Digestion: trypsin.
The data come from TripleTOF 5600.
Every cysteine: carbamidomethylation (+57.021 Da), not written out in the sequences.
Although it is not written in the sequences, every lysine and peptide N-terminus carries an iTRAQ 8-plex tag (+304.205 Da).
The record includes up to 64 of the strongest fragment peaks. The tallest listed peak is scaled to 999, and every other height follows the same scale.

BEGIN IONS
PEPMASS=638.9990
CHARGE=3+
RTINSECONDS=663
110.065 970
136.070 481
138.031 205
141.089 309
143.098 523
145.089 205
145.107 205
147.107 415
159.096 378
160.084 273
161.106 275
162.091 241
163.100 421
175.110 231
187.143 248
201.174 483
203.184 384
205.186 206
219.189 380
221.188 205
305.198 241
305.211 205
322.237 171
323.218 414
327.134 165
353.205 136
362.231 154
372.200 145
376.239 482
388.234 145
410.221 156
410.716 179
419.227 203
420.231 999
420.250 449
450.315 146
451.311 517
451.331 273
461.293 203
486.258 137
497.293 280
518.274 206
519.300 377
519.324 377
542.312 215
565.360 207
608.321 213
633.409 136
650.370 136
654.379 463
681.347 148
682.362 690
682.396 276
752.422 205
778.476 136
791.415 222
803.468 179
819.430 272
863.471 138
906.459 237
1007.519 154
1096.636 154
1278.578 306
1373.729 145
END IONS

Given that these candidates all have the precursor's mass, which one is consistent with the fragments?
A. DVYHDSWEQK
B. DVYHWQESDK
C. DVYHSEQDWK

Option C. In terms of matched b and y ions, the counts are 6 for A, 6 for B and 9 for C.

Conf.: 99%
Peaks accounted for: 420.231 -> b1, 682.362 -> b3, 451.311 -> y1, 654.379 -> a3, 519.300 -> b2, 1278.578 -> b8, 819.430 -> b4, 906.459 -> b5, 305.211 -> cleaved tag, 752.422 -> y3, 410.221 -> b4++, 863.471 -> y4-NH3